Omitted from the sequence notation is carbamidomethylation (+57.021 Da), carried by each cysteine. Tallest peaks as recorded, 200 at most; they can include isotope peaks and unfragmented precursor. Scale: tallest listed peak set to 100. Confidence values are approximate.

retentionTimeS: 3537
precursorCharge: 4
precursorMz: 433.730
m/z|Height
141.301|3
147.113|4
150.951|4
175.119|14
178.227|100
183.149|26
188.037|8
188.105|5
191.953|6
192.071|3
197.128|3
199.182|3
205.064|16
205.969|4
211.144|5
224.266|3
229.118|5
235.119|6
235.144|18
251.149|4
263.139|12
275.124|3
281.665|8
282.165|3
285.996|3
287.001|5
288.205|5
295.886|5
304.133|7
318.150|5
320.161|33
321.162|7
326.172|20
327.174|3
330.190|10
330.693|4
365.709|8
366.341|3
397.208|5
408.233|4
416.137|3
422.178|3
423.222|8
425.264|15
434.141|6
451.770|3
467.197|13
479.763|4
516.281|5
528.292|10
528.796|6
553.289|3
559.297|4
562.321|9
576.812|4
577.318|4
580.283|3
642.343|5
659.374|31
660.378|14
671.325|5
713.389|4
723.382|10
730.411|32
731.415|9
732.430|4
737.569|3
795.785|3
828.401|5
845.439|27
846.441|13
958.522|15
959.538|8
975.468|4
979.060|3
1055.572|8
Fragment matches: 175.119 = y1 | 183.149 = internal LP-28 | 205.064 = internal GM[+15.9949] | 211.144 = internal LP | 229.118 = internal LD | 235.119 = internal PH | 235.144 = a2 | 251.149 = internal HL | 263.139 = b2 | 275.124 = internal HH | 281.665 = y4^2 | 282.165 = y4^2 isotope | 288.205 = y2 | 304.133 = internal VGM[+15.9949] | 318.150 = internal GM[+15.9949]L | 320.161 = b3 | 321.162 = b3 isotope | 326.172 = internal PLD | 327.174 = internal PLD isotope | 330.190 = y5^2 | 330.693 = y5^2 isotope | 365.709 = y6^2 | 397.208 = internal PLDA | 408.233 = y3-17 | 423.222 = y7^2 | 425.264 = y3 | 467.197 = b4 | 479.763 = y8^2 | 516.281 = b5-64 | 528.292 = y9^2 | 528.796 = y9^2 isotope | 562.321 = y4 | 576.812 = y10^2 | 577.318 = y10^2 isotope | 580.283 = b5 | 642.343 = y5-17 | 659.374 = y5 | 660.378 = y5 isotope | 713.389 = y6-17 | 730.411 = y6 | 731.415 = y6 isotope | 828.401 = y7-17 | 845.439 = y7 | 846.441 = y7 isotope | 958.522 = y8 | 1055.572 = y9
Suggested sequence: YVGM[+15.9949]LPPLDAPHHLR
Estimated confidence: 0.99
Chemical formula: C79H122N22O20S | Calculated mass: 1730.8926 Da | Explained intensity: 68% | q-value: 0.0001

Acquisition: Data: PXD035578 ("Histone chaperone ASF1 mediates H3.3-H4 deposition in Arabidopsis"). The origin of the sample is Arabidopsis thaliana. The digesting enzyme was trypsin. The peptide ions were fragmented by HCD.